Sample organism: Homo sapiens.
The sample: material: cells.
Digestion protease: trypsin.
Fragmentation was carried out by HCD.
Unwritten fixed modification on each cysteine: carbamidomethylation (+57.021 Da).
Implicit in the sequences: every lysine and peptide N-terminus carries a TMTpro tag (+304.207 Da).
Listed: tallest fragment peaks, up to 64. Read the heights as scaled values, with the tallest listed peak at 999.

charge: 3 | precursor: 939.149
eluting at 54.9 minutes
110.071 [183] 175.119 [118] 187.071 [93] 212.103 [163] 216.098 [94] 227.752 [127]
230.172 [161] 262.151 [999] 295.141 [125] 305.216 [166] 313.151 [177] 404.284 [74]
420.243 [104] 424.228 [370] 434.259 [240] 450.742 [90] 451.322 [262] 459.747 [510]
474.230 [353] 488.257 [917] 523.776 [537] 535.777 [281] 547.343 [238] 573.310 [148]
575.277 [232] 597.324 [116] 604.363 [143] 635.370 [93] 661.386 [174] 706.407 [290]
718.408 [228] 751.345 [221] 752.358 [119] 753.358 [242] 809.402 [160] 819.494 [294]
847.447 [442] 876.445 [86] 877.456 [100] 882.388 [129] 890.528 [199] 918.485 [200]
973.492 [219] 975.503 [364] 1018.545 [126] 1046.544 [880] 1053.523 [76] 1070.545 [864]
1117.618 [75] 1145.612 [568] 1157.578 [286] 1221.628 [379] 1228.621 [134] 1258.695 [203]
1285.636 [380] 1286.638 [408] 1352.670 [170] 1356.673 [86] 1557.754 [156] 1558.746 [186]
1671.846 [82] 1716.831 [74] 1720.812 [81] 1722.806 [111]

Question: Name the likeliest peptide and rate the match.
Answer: {"EIGGGEAGAVIGGSAGASPPSTLTPDSR": "99%"}

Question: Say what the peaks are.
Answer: {"y1": 175.12, "GE internal": 187.07, "GSA internal": 216.10, "y2": 262.15, "intact tag": 305.22, "GASP internal": 313.15, "b1": 434.26, "y4": 474.23, "y10++": 535.78, "b2": 547.34, "y5": 575.28, "PPSTLT internal": 597.32, "b3": 604.36, "b4": 661.39, "b5": 718.41, "b6": 847.45, "y8": 876.45, "b7": 918.49, "y9": 973.49, "b8": 975.50, "a9": 1018.55, "b9": 1046.54, "y10-NH3": 1053.52, "y10": 1070.55, "a10": 1117.62, "b10": 1145.61, "y11": 1157.58, "y12": 1228.62, "b11": 1258.70, "y13": 1285.64, "y13 M+1": 1286.64, "y14": 1356.67, "y17": 1557.75, "y17 M+1": 1558.75}

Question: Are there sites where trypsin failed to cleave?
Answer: Missed sites: 0.

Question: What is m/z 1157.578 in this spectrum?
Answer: Identity of m/z 1157.578: y11 - the last 11 residues (SPPSTLTPDSR), charge 1+.

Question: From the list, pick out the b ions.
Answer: b1, b2, b3, b4, b5, b6, b7, b8, b9, b10 and b11.

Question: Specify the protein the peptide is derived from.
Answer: Induced myeloid leukemia cell differentiation protein Mcl-1 (MCL1, Q07820), residues 47 to 74.